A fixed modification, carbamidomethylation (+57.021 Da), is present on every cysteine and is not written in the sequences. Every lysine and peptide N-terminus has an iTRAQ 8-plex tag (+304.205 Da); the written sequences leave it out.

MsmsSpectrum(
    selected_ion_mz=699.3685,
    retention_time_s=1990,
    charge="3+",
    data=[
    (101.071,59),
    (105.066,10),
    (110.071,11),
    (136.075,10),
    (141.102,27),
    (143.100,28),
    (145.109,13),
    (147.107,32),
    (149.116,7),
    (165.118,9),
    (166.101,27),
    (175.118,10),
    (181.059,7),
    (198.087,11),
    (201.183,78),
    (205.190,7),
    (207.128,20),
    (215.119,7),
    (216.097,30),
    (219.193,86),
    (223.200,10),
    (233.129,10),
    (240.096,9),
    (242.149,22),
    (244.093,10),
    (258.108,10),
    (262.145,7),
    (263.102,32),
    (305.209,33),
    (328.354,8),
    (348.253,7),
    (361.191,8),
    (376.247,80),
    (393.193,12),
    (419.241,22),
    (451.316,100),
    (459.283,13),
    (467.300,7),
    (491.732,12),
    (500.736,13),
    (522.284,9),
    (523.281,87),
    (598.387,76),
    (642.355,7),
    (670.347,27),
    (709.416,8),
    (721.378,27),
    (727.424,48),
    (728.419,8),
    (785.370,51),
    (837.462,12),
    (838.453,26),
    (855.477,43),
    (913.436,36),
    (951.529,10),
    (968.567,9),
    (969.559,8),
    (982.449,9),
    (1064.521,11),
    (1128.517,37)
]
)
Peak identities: y1 +K 451.316; y2 +F 598.387; y3 +E 727.424; y4 +Q 855.477; y5 +I 968.567; b1 +A 376.247; b2 +M[Oxidation] 523.281; b3 +F 670.347; b4 +D 785.370; b5 +Q 913.436; b7 +SQ 1128.517; y3-H2O 709.416; y4-H2O 837.462; y4-NH3 838.453; y4-H2O++ 419.241; y5-NH3 951.529; b2-CH4SO 459.283; b4-CH4SO 721.378; b6-H2O 982.449; b7-CH4SO 1064.521; a1 348.253; a3 642.355; QS-H2O internal 198.087; QS internal 216.097; QE-H2O internal 240.096; QI internal 242.149; DQ internal 244.093; QE internal 258.108; FD internal 263.102; imm. Q 101.071; tag ion 305.209
Rank 1: AM[Oxidation]FDQSQIQEFK
Est. probability: 99%
Other contenders: nothing close
Modified residues: oxidation on M2
Monoisotopic mass: 2095.0870 Da
Share of listed intensity explained: 66%
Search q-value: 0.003
Peptide ends: one end was not made by the enzyme

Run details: Proteins were cut into peptides with trypsin. Acquired on Q Exactive.